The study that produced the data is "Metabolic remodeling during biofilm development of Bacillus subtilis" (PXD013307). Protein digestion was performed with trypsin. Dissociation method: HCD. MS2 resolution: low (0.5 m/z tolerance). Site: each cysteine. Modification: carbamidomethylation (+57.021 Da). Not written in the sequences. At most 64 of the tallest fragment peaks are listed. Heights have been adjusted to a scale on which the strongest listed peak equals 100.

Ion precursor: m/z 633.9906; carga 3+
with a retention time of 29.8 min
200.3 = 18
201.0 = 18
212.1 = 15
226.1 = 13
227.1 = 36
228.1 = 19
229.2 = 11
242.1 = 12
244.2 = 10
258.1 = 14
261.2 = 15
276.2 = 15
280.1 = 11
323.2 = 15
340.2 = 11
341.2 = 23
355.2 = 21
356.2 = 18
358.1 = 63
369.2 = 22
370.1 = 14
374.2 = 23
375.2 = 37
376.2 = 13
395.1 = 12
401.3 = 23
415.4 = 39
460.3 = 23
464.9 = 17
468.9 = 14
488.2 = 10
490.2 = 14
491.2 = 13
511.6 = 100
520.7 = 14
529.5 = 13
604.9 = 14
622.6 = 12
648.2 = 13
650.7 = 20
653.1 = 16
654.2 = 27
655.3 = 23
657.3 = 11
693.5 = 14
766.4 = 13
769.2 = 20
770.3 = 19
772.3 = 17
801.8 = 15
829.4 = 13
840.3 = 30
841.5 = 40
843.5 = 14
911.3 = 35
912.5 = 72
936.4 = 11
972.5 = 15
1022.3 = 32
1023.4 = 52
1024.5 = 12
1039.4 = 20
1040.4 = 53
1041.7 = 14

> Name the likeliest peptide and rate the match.
PSLAHSVHVEADGLEPNK
Certainty: very high

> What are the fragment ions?
261.2  y2
358.1  y3
657.3  y6
772.3  y7
843.5  y8
972.5  y9
604.9  y11²⁺
654.2  y12²⁺
766.4  y14²⁺
511.6  y14³⁺
801.8  y15²⁺
369.2  b4
829.4  b8
464.9  b9²⁺
529.5  b10²⁺
622.6  b12²⁺
340.2  y3-H2O
280.1  b3-H2O
488.2  b5-H2O
244.2  y2-NH3 or y4²⁺
341.2  y3-NH3 or a4
415.4  b8²⁺ or b12³⁺

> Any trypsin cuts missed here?
It has none.

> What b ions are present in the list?
b4, b8, b9, b10 and b12.